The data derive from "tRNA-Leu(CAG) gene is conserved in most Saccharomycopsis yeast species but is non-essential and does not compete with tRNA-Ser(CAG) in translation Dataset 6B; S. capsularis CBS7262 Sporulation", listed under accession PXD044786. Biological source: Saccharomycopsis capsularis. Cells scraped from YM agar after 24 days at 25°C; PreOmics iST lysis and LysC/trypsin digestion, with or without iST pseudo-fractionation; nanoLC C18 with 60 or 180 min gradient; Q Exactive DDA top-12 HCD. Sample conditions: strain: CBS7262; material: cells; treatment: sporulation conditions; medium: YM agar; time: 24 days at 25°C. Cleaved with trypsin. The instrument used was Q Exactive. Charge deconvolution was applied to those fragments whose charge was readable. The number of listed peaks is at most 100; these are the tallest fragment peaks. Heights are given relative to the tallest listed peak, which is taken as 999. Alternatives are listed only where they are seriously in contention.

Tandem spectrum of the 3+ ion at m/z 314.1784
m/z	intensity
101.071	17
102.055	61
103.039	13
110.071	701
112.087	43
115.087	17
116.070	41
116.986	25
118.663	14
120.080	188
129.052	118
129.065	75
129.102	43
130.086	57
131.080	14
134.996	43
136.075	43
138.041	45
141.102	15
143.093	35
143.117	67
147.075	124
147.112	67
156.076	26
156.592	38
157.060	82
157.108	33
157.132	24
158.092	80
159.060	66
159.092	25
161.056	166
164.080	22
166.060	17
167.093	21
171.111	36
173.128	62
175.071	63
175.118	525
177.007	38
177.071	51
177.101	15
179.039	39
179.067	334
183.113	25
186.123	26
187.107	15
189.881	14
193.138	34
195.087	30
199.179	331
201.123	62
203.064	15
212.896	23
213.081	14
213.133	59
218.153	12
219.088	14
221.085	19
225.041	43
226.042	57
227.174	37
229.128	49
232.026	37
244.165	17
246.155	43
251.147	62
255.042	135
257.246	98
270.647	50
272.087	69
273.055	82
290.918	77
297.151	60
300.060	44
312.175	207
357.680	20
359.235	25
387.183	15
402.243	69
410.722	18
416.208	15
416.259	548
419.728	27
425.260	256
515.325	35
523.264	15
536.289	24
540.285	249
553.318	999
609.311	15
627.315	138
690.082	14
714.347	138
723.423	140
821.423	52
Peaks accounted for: 175.12 -> y1 +R, 312.18 -> y2 +H, 156.59 -> y2(2+), 425.26 -> y3 +I, 213.13 -> y3(2+), 540.29 -> y4 +D, 270.65 -> y4(2+), 627.32 -> y5 +S, 714.35 -> y6 +S, 357.68 -> y6(2+), 227.17 -> b2 +LI, 157.11 -> y1-H2O, 158.09 -> y1-NH3, 523.26 -> y4-NH3, 609.31 -> y5-H2O, 199.18 -> a2, 110.07 -> immonium H, 112.09 -> immonium R-NH3
Proposed sequence: LISSDIHR
Confidence in the match: 99%
Other possibilities: none
Modifications: none
Calculated monoisotopic mass: 939.5138 Da
Intensity explained: 35%
Bond coverage: 6 of 7
Protein match: ribose-phosphate diphosphokinase (DASC09_036400, A0AAV5QP30)
Residues: 8-15
Measured neutral mass: 939.513 Da
Residues the ladder does not order: none